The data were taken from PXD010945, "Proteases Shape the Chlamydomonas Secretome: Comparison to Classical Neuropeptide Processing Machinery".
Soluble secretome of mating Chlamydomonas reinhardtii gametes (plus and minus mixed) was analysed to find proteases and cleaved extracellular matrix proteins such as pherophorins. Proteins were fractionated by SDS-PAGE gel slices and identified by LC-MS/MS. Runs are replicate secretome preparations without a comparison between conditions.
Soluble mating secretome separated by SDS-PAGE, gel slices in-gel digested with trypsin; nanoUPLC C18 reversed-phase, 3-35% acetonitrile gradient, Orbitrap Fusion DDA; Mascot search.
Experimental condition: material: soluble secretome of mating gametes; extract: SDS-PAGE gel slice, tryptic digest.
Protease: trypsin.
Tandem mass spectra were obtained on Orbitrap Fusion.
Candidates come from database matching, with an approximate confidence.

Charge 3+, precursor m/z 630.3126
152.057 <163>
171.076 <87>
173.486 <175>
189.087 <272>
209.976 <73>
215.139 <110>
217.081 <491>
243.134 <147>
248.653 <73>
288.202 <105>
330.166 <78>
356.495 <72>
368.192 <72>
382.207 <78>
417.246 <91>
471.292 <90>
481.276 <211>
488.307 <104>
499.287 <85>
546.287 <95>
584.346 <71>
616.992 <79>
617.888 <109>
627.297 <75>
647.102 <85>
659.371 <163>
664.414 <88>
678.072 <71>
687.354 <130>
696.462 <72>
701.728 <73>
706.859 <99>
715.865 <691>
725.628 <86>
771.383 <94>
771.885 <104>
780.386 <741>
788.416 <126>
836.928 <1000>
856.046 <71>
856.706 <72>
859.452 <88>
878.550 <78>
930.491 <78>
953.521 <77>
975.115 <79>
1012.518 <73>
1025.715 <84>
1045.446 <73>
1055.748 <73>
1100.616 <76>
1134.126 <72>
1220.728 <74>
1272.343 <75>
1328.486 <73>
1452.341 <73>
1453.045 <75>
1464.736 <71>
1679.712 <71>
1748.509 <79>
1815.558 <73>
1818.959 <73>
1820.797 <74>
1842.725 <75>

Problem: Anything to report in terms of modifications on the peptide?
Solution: Negative.

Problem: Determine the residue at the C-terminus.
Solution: R, that is, arginine.

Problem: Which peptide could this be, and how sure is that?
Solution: SELEGTRADAAELEELR
Estimated probability: 99%
Alternatives: none in contention

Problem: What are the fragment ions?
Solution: {"y2 +LR": 288.20, "y3 +E": 417.25, "y4 +E": 546.29, "y5 +L": 659.37, "y6 +E": 788.42, "y7 +A": 859.45, "y8 +A": 930.49, "y12²⁺": 687.35, "y13²⁺ +G": 715.87, "y14²⁺ +E": 780.39, "y15²⁺ +L": 836.93, "b2 +SE": 217.08, "b3 +L": 330.17, "y6-NH3": 771.38, "y13-H2O²⁺": 706.86, "a2": 189.09, "internal EL-CO": 215.14, "internal EL": 243.13}

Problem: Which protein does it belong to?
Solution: Uncharacterized protein (CHLRE_06g278125v5, A0A2K3DNX1), residues 785 to 801.

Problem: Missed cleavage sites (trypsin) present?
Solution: missed=1; after R7.